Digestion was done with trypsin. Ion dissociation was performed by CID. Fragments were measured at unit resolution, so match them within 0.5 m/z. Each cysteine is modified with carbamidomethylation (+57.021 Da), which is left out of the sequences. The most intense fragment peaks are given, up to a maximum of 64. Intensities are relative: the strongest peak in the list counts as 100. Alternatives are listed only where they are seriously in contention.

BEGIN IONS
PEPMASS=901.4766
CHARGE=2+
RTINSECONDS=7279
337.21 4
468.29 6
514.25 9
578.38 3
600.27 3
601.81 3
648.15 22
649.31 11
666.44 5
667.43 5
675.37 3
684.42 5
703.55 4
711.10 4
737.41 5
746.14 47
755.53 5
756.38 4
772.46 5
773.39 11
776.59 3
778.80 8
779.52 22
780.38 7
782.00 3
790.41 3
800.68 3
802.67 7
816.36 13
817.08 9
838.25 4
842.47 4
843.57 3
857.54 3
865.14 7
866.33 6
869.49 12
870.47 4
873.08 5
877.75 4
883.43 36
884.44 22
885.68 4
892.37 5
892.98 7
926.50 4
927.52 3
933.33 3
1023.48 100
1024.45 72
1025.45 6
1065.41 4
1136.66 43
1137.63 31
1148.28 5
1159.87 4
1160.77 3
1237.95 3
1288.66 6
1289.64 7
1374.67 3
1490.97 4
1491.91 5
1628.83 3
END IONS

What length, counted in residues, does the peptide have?
Residue count: 18.

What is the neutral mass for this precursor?
1800.939 Da, calculated as (m/z − 1.00728) × 2.

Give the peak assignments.
514.25 → y(5)
772.46 → y(7)
869.49 → y(8)
926.50 → y(9)
1023.48 → y(10)
1136.66 → y(11)
746.14 → y(15)²⁺
666.44 → b(7)
779.52 → b(8)
1288.66 → b(13)
780.38 → b(8) M+1
870.47 → y(8) M+1
1024.45 → y(10) M+1
1137.63 → y(11) M+1

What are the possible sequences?
1. (fo)-VAIPASVLPGPEEPGGQR [85%]
2. something unlisted [15%]